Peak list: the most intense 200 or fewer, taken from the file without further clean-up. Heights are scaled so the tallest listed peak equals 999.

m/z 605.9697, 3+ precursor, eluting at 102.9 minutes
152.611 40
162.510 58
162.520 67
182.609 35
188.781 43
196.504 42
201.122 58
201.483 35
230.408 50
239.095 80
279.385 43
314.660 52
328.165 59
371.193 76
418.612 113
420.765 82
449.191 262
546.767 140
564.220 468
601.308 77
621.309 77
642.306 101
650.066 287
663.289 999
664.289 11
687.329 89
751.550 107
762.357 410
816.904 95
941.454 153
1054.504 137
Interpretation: N[+0.9840]KTPAEVAELVVDNC[+57.0215]R
Posterior probability: 85%
Lower-ranked matches: none
PTMs: deamidation on N1 and carbamidomethylation on C15
Theoretical neutral mass: 1814.8833 Da
Precursor error: +2.2 ppm
Intensity explained: 57%
Backbone bonds with an ion: 7 of 15
Neutral mass: 1814.887 Da
What each peak is:
- 449.19: y3
- 564.22: y4
- 663.29: y5
- 762.36: y6
- 642.31: b6
- 371.19: b7++
- 941.45: b9
- 664.29: y5 iso1

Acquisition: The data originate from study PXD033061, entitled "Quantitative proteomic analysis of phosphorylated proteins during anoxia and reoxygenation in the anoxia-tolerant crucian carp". Sample: Carassius carassius. Digestion was done with trypsin. Instrument for these spectra: Q Exactive.